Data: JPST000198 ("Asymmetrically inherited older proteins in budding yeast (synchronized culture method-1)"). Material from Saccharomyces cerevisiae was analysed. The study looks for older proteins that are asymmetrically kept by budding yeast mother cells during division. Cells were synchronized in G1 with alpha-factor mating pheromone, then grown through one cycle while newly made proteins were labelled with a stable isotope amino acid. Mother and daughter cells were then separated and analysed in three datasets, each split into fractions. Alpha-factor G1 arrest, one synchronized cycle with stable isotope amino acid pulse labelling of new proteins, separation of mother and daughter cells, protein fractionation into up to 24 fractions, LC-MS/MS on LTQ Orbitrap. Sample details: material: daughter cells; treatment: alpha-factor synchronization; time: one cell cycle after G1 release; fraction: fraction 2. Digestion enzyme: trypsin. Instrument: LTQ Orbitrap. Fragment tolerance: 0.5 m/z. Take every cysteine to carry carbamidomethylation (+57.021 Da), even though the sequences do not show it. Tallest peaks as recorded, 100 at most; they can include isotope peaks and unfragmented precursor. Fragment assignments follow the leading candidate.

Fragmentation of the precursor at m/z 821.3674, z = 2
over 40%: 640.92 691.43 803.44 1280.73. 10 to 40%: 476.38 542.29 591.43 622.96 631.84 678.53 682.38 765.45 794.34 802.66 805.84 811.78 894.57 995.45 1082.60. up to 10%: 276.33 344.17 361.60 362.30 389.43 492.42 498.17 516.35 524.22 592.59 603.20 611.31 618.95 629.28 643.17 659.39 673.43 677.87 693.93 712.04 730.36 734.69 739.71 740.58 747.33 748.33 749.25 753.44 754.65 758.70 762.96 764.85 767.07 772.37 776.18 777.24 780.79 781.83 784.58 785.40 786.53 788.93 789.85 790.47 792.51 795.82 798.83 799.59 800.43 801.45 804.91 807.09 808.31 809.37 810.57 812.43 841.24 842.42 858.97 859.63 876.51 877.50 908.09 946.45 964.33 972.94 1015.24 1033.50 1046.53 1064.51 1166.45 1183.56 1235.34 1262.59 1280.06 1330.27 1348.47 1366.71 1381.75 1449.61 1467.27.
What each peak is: y2 (276.33), b3-H2O (344.17), b3 (362.30), y3 (389.43), y4 (476.38), b5-H2O (542.29), y5 (591.43), y5+i (592.59), b6-H2O (629.28), y12-H2O^2 (631.84), y12^2 (640.92), y6 (678.53), y13-H2O^2 (682.38), y13^2 (691.43), b7-H2O (730.36), y7 (765.45), precursor-H2O^2 (812.43), y8-H2O (876.51), y8 (894.57), b9-H2O (946.45), y9 (995.45), b10-H2O (1033.50), y10-H2O (1064.51), y10 (1082.60), y11 (1183.56), y12-H2O (1262.59), y12 (1280.73), b13 (1366.71), y13 (1381.75), b14-H2O (1449.61)
Rank 1: EMTPTSTESSDSITR
Match confidence: 0.99
Alternatives: none close
Modified residues: none
Molecular formula: C64H108N18O30S
Mass error: +0.2 ppm
Intensity explained: 53%
Bond coverage: 12 of 14
Source protein: Mitochondrial F-box protein MFB1 (MFB1, Q04922)
Precursor neutral mass: 1640.720 Da
Order taken from the database: E1-M2, T14-R15